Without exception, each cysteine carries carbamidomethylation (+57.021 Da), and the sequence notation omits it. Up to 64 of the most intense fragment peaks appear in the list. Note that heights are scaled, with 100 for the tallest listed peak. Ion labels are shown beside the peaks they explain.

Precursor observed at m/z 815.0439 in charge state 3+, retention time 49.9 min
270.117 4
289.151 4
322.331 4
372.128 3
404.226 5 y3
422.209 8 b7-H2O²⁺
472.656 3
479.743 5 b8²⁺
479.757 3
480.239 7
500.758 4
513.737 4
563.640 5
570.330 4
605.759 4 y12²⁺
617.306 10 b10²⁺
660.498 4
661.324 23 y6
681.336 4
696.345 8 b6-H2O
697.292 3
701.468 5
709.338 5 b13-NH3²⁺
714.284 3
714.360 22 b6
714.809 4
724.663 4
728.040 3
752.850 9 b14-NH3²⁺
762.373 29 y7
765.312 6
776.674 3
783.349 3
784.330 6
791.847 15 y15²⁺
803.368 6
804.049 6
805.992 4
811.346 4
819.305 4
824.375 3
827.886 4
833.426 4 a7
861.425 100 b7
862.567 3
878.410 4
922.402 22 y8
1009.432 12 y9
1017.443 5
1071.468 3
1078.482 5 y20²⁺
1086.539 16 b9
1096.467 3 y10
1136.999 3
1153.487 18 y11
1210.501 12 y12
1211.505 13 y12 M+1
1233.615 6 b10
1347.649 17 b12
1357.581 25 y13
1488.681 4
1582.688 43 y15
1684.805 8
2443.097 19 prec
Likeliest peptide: MRPVETFPQFGGSSCTGEATQR
P(correct): 99%
Other contenders: none close
Modifications: only the fixed ones | Precursor mass error: +1.7 ppm | Bond coverage: 13 of 21 | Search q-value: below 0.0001 | From protein: Complement component C7 (c7b, A0A6P6M1N7)

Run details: Enzyme: trypsin. Mass spectrometer: timsTOF Pro.